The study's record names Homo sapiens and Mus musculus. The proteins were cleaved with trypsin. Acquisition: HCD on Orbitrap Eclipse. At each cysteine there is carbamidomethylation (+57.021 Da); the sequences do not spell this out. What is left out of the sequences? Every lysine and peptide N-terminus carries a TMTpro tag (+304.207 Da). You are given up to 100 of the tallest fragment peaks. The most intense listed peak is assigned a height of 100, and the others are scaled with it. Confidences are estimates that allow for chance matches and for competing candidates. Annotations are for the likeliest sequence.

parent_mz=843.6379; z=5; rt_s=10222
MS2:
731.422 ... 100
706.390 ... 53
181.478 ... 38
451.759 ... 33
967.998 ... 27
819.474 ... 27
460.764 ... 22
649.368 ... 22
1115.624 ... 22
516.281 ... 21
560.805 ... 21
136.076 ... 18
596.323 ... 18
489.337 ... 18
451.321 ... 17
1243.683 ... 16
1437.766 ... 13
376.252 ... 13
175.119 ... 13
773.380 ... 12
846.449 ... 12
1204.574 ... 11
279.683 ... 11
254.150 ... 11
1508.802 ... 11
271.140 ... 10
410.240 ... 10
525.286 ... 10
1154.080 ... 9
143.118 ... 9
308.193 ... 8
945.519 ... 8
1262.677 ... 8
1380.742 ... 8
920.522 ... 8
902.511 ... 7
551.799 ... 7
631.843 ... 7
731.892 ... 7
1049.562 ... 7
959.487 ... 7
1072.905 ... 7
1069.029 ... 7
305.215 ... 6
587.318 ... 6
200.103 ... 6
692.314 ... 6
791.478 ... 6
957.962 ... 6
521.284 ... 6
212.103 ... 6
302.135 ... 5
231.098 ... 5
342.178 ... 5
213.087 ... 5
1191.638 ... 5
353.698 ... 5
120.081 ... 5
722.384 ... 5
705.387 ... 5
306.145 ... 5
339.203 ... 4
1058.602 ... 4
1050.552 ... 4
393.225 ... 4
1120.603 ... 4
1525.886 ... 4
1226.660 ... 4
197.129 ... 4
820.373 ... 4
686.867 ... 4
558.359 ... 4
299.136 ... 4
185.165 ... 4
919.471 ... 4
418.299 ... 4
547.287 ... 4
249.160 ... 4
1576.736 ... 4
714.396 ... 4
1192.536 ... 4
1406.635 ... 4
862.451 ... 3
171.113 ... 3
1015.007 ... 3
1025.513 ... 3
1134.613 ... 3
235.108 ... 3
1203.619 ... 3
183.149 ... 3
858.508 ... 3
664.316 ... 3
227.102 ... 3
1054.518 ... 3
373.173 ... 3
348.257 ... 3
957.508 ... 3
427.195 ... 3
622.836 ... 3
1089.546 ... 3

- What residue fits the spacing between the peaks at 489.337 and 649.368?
  For a gap of 160.031, the match is cysteine (C) with carbamidomethylation, with residue mass 160.031.

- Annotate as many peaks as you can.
  - y1 +R, 175.12
- y3 +FA, 393.23
- y4 +Q, 521.28
- y6 +PI, 731.42
- y7 +D, 846.45
- y8 +V, 945.52
- y9 +L, 1058.60
- y10 +G, 1115.62
- y11 +Q, 1243.68
- y12 +H, 1380.74
- y13 +G, 1437.77
- y14 +A, 1508.80
- y16 2+ +SQ, 862.45
- y17 2+ +N, 919.47
- y18 2+ +P, 968.00
- y19 2+ +D, 1025.51
- y20 2+ +S, 1069.03
- y22 2+ +GI, 1154.08
- y23 2+ +V, 1203.62
- b1 +A, 376.25
- b2 +L, 489.34
- b3 +C, 649.37
- b4 +G, 706.39
- b5 +L, 819.47
- b6 +T, 920.52
- b7 +E, 1049.56
- b8 +A, 1120.60
- b9 +A, 1191.64
- b10 +A, 1262.68
- y6-NH3, 714.40
- y11-NH3, 1226.66
- y18-NH3 2+, 959.49
- b6-H2O, 902.51
- a1, 348.26
- a5, 791.48
- internal GL-CO, 143.12
- internal GL, 171.11
- internal AQ, 200.10
- internal PN, 212.10
- internal DP, 213.09
- internal TE, 231.10
- internal AY, 235.11
- internal AAQ, 271.14
- internal PNS, 299.14
- internal TEA, 302.14
- internal AAY, 306.15
- internal PIQ, 339.20
- internal AAAQ, 342.18
- internal TEAA, 373.17
- internal PNSQ, 427.20
- imm F, 120.08
- imm Y, 136.08
- cleaved tag, 305.22

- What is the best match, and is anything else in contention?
  * ALCGLTEAAAQAAYLVGISDPNSQAGHQGLVDPIQFAR (almost certain, 99%)

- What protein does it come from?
  Talin-2 (TLN2, Q9Y4G6, Homo sapiens), residues 1434 to 1471; number of other genes with the same peptide: 1.

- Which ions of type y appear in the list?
  y1, y3, y4, y6, y7, y8, y9, y10, y11, y12, y13, y14, y16, y17, y18, y19, y20, y22 and y23.

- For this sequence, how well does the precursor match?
  The expected m/z is 843.6383, making the error -0.5 ppm.

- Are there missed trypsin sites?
  No, none.